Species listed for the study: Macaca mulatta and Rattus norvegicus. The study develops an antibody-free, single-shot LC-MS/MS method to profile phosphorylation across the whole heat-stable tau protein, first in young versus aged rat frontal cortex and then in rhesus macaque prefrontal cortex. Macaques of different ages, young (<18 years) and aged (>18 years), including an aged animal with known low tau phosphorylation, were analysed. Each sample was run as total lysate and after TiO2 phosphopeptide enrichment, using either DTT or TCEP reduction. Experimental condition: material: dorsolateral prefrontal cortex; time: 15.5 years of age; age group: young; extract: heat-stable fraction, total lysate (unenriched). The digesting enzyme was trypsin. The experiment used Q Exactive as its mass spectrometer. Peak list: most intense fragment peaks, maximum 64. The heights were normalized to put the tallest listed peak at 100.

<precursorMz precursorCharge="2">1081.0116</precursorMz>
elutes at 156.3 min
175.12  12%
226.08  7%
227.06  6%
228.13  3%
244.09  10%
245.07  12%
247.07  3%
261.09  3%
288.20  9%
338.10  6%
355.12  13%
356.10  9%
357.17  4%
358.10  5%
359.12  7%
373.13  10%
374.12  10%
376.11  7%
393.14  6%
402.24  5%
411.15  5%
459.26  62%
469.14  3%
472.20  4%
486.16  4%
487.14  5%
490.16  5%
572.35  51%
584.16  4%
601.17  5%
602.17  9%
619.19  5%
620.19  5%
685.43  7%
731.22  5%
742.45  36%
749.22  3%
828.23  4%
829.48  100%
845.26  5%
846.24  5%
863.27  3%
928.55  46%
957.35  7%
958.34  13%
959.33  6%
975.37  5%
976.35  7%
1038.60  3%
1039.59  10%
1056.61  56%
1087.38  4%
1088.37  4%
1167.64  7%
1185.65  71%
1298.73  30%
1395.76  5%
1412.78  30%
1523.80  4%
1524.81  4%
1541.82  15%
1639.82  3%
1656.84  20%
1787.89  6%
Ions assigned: 175.12 [y1], 226.08 [int(EN-18)], 227.06 [b2-18], 228.13 [int(NL)], 244.09 [int(EN)], 245.07 [b2], 247.07 [int(MD)], 261.09 [int(EM)], 288.20 [y2], 356.10 [b3-18], 357.17 [int(ENL)], 358.10 [int(N[Deamidated]EM-18)], 359.12 [int(DEN)], 374.12 [b3], 376.11 [int(N[Deamidated]EM)], 402.24 [y3], 459.26 [y4], 472.20 [int(DENL)], 487.14 [b4-18], 490.16 [int(MDEN)], 572.35 [y5], 602.17 [b5-18], 620.19 [b5], 685.43 [y6], 731.22 [b6-18], 742.45 [y7], 749.22 [b6], 829.48 [y8], 845.26 [b7-18], 846.24 [b7-17], 863.27 [b7], 928.55 [y9], 958.34 [b8-18], 959.33 [b8-17], 976.35 [b8], 1038.60 [y10-18], 1039.59 [y10-17], 1056.61 [y10], 1087.38 [b9-18], 1088.37 [b9-17], 1167.64 [y11-18], 1185.65 [y11], 1298.73 [y12], 1395.76 [y13-17], 1412.78 [y13], 1523.80 [y14-18], 1524.81 [y14-18 M+1], 1541.82 [y14], 1639.82 [y15-17], 1656.84 [y15], 1787.89 [y16]
Likeliest peptide: EN[Deamidated]EMDENLEQVSGIIGNLR
ID confidence: fairly high
Elemental formula: C88H145N25O36S; Calculated mass: 2160.0005 Da; Precursor error: +3.8 ppm; Bond coverage: 17 of 18; Neutral mass: 2160.009 Da; Order taken from the database: E1-N2